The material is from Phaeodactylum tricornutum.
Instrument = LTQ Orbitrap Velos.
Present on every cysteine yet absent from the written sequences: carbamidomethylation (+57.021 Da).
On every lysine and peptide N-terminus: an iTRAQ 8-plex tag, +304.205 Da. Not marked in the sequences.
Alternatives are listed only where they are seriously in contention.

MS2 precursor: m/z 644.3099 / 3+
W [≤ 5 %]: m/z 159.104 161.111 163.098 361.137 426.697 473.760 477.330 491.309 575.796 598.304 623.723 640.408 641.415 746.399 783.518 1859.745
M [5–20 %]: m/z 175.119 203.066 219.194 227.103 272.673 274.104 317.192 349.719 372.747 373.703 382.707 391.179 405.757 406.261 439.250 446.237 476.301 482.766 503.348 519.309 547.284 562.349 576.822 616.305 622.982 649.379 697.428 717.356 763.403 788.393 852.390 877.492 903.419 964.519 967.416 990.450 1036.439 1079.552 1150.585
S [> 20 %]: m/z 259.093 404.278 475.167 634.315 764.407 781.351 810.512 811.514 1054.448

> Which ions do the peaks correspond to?
175.119 = y1+, 317.192 = y3+, 446.237 = y4+, 547.284 = y5+, 634.315 = y6+, 781.351 = y7+, 391.179 = y7++, 852.390 = y8+, 426.697 = y8++, 967.416 = y9+, 1054.448 = y10+, 404.278 = b1+, 491.309 = b2+, 562.349 = b3+, 649.379 = b4+, 764.407 = b5+, 877.492 = b6+, 964.519 = b7+, 1079.552 = b8+, 1150.585 = b9+, 616.305 = y6-H2O+, 717.356 = y7-CH4SO+, 788.393 = y8-CH4SO+, 903.419 = y9-CH4SO+, 990.450 = y10-CH4SO+, 1036.439 = y10-H2O+, 746.399 = b5-H2O+, 622.982 = precursor-CH4SO+++, 203.066 = int SD, 274.104 = int ASD, 361.137 = int SASD

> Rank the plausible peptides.
VSASDISDAM[Oxidation]STEAAR (0.99)

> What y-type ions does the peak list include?
y1, y3, y4, y5, y6, y7, y8, y9 and y10.